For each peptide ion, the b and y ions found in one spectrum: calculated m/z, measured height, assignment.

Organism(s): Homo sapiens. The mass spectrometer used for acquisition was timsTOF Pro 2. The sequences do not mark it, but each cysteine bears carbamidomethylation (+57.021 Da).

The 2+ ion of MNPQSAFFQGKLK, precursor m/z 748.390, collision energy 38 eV
Mz: 246.091 abundance: 52 ann: b2
Mz: 388.292 abundance: 30 ann: y3
Mz: 445.313 abundance: 43 ann: y4
Mz: 471.202 abundance: 39 ann: b4
Mz: 558.234 abundance: 36 ann: b5
Mz: 573.372 abundance: 28 ann: y5
Mz: 629.271 abundance: 25 ann: b6
Mz: 720.440 abundance: 100 ann: y6
Mz: 867.509 abundance: 37 ann: y7
Mz: 938.546 abundance: 31 ann: y8
Mz: 1025.578 abundance: 36 ann: y9
Mz: 1153.636 abundance: 9 ann: y10
Mz: 1250.689 abundance: 18 ann: y11

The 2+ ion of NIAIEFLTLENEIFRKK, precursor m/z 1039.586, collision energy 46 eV
Mz: 228.134 abundance: 91 ann: b2
Mz: 299.171 abundance: 9 ann: b3
Mz: 412.255 abundance: 100 ann: b4
Mz: 431.309 abundance: 82 ann: y3
Mz: 541.298 abundance: 92 ann: b5
Mz: 691.461 abundance: 48 ann: y5
Mz: 801.451 abundance: 53 ann: b7
Mz: 902.498 abundance: 73 ann: b8
Mz: 1015.582 abundance: 65 ann: b9
Mz: 1063.589 abundance: 67 ann: y8
Mz: 1277.721 abundance: 50 ann: y10

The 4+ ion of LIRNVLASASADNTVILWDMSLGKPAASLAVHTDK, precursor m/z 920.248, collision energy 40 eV
Mz: 469.793 abundance: 43 ann: b9^2
Mz: 513.309 abundance: 33 ann: b10^2
Mz: 555.301 abundance: 52 ann: y11^2
Mz: 596.388 abundance: 29 ann: b5
Mz: 599.315 abundance: 19 ann: y5
Mz: 606.341 abundance: 35 ann: b12^2
Mz: 647.859 abundance: 61 ann: y13^2
Mz: 663.362 abundance: 37 ann: b13^2
Mz: 709.472 abundance: 29 ann: b6
Mz: 713.886 abundance: 100 ann: b14^2
Mz: 747.917 abundance: 37 ann: y15^2
Mz: 763.420 abundance: 42 ann: b15^2
Mz: 780.509 abundance: 23 ann: b7
Mz: 813.438 abundance: 35 ann: y16^2
Mz: 819.962 abundance: 42 ann: b16^2
Mz: 867.541 abundance: 10 ann: b8
Mz: 870.468 abundance: 25 ann: y8
Mz: 870.951 abundance: 28 ann: y17^2
Mz: 876.504 abundance: 38 ann: b17^2
Mz: 938.578 abundance: 25 ann: b9
Mz: 941.505 abundance: 27 ann: y9
Mz: 963.991 abundance: 40 ann: y18^2
Mz: 1012.542 abundance: 3 ann: y10
Mz: 1020.533 abundance: 58 ann: y19^2
Mz: 1025.610 abundance: 23 ann: b10
Mz: 1077.075 abundance: 71 ann: y20^2
Mz: 1096.647 abundance: 13 ann: b11
Mz: 1109.595 abundance: 26 ann: y11
Mz: 1126.609 abundance: 25 ann: y21^2
Mz: 1177.133 abundance: 30 ann: y22^2
Mz: 1192.636 abundance: 21 ann: b22^2
Mz: 1211.674 abundance: 11 ann: b12
Mz: 1234.154 abundance: 33 ann: y23^2
Mz: 1291.668 abundance: 24 ann: y24^2
Mz: 1404.757 abundance: 3 ann: b27^2
Mz: 1426.765 abundance: 15 ann: b14
Mz: 1449.737 abundance: 25 ann: y28^2

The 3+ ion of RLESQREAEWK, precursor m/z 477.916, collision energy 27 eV
Mz: 270.192 abundance: 15 ann: b2
Mz: 333.192 abundance: 14 ann: y2
Mz: 385.717 abundance: 11 ann: b6^2
Mz: 399.235 abundance: 12 ann: b3
Mz: 450.238 abundance: 13 ann: b7^2
Mz: 485.757 abundance: 16 ann: b8^2
Mz: 533.272 abundance: 11 ann: y4
Mz: 550.278 abundance: 100 ann: b9^2
Mz: 614.326 abundance: 13 ann: b5
Mz: 638.320 abundance: 15 ann: y10^2
Mz: 643.318 abundance: 8 ann: b10^2
Mz: 662.314 abundance: 1 ann: y5
Mz: 770.427 abundance: 12 ann: b6
Mz: 1033.506 abundance: 6 ann: y8
Mz: 1099.549 abundance: 7 ann: b9
Mz: 1162.549 abundance: 5 ann: y9

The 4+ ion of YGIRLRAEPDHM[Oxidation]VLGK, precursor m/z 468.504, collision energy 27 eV
Mz: 317.218 abundance: 40 ann: y3
Mz: 416.287 abundance: 32 ann: y4
Mz: 563.322 abundance: 26 ann: y5
Mz: 586.315 abundance: 100 ann: b10^2
Mz: 654.844 abundance: 90 ann: b11^2
Mz: 700.381 abundance: 28 ann: y6
Mz: 728.362 abundance: 35 ann: b12^2

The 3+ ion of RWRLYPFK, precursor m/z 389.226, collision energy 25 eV
Mz: 250.148 abundance: 53 ann: b3^2
Mz: 294.181 abundance: 21 ann: y2
Mz: 306.690 abundance: 34 ann: b4^2
Mz: 343.188 abundance: 24 ann: b2
Mz: 388.222 abundance: 100 ann: b5^2
Mz: 391.234 abundance: 34 ann: y3
Mz: 436.748 abundance: 30 ann: b6^2
Mz: 499.289 abundance: 29 ann: b3
Mz: 510.282 abundance: 26 ann: b7^2
Mz: 612.373 abundance: 18 ann: b4
Mz: 775.436 abundance: 27 ann: b5
Mz: 823.482 abundance: 29 ann: y6
Mz: 872.489 abundance: 26 ann: b6

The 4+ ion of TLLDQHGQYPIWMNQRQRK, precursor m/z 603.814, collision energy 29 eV
Mz: 571.309 abundance: 56 ann: b5
Mz: 630.343 abundance: 77 ann: y9^2
Mz: 678.870 abundance: 100 ann: y10^2
Mz: 760.401 abundance: 47 ann: y11^2
Mz: 792.387 abundance: 41 ann: b13^2
Mz: 824.430 abundance: 60 ann: y12^2
Mz: 849.409 abundance: 49 ann: b14^2
Mz: 852.941 abundance: 82 ann: y13^2
Mz: 893.448 abundance: 27 ann: b8
Mz: 921.471 abundance: 86 ann: y14^2
Mz: 985.500 abundance: 41 ann: y15^2
Mz: 1056.511 abundance: 12 ann: b9

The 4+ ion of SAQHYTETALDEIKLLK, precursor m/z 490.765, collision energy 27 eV
Mz: 373.281 abundance: 100 ann: y3
Mz: 486.310 abundance: 50 ann: y8^2
Mz: 501.376 abundance: 71 ann: y4
Mz: 587.257 abundance: 95 ann: b5
Mz: 614.460 abundance: 63 ann: y5
Mz: 743.503 abundance: 50 ann: y6
Mz: 817.348 abundance: 30 ann: b7
Mz: 858.529 abundance: 57 ann: y7
Mz: 918.395 abundance: 37 ann: b8
Mz: 971.614 abundance: 57 ann: y8
Mz: 989.432 abundance: 58 ann: b9
Mz: 1042.651 abundance: 30 ann: y9

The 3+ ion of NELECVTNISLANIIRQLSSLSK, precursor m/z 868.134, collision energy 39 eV
Mz: 244.093 abundance: 89 ann: b2
Mz: 357.177 abundance: 47 ann: b3
Mz: 434.261 abundance: 32 ann: y4
Mz: 459.772 abundance: 25 ann: y8^2
Mz: 486.219 abundance: 45 ann: b4
Mz: 521.293 abundance: 39 ann: y5
Mz: 634.377 abundance: 15 ann: y6
Mz: 646.250 abundance: 5 ann: b5
Mz: 665.396 abundance: 46 ann: y12^2
Mz: 721.938 abundance: 38 ann: y13^2
Mz: 745.319 abundance: 15 ann: b6
Mz: 765.454 abundance: 26 ann: y14^2
Mz: 821.996 abundance: 35 ann: y15^2
Mz: 846.366 abundance: 17 ann: b7
Mz: 879.018 abundance: 30 ann: y16^2
Mz: 920.983 abundance: 35 ann: b16^2
Mz: 929.541 abundance: 100 ann: y17^2
Mz: 960.409 abundance: 38 ann: b8
Mz: 979.076 abundance: 50 ann: y18^2
Mz: 1059.091 abundance: 49 ann: y19^2
Mz: 1073.493 abundance: 13 ann: b9
Mz: 1123.612 abundance: 98 ann: y20^2
Mz: 1128.586 abundance: 24 ann: b20^2
Mz: 1160.525 abundance: 12 ann: b10
Mz: 1180.154 abundance: 31 ann: y21^2

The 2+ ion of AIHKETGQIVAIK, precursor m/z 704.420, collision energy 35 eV
Mz: 260.197 abundance: 80 ann: y2
Mz: 322.187 abundance: 78 ann: b3
Mz: 331.234 abundance: 70 ann: y3
Mz: 450.282 abundance: 65 ann: b4
Mz: 579.325 abundance: 100 ann: b5
Mz: 680.373 abundance: 92 ann: b6
Mz: 829.514 abundance: 57 ann: y8
Mz: 865.453 abundance: 69 ann: b8
Mz: 958.557 abundance: 51 ann: y9
Mz: 978.537 abundance: 42 ann: b9
Mz: 1077.605 abundance: 54 ann: b10
Mz: 1086.652 abundance: 60 ann: y10
Mz: 1148.642 abundance: 19 ann: b11
Mz: 1223.711 abundance: 45 ann: y11
Mz: 1261.726 abundance: 45 ann: b12